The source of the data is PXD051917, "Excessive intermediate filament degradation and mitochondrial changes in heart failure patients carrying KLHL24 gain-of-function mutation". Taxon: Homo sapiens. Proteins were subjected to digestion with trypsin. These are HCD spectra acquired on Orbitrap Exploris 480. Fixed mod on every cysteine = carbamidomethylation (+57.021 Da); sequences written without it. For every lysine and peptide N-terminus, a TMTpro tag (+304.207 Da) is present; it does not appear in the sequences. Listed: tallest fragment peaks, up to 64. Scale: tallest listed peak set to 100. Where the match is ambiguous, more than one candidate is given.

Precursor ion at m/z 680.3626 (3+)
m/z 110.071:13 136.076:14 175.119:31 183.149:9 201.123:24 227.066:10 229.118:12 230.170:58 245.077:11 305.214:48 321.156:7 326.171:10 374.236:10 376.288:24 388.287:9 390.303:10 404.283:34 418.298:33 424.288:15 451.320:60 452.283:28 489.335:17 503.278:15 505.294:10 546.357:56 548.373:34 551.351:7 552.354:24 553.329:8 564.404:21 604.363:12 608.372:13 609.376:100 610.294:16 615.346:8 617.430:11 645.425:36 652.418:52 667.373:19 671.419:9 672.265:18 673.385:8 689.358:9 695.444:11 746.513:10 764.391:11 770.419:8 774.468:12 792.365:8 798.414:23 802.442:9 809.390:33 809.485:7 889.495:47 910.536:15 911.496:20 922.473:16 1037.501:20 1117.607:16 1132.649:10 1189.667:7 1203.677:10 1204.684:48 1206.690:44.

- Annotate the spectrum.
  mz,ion
175.119,y1 +R
610.294,y5
809.390,y7 +QA
922.473,y8 +I
1037.501,y9 +D
418.298,b1 +I
489.335,b2 +A
546.357,b3 +G
645.425,b4 +V
774.468,b5 +E
889.495,b6 +D
1117.607,b8 +ID
321.156,y2-NH3
792.365,y7-NH3
390.303,a1
617.430,a4
136.076,imm(Y)
305.214,tag ion

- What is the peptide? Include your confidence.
  * IAGVEDIDIQANSAYR (confidence 0.99)

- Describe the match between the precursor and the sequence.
  Referenced to the computed m/z of 680.3625, the error is +0.2 ppm.

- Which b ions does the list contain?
  b1, b2, b3, b4, b5, b6 and b8.

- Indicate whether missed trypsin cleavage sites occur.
  No.

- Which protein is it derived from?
  E3 ubiquitin-protein ligase MGRN1 (MGRN1, O60291), residues 9 to 24.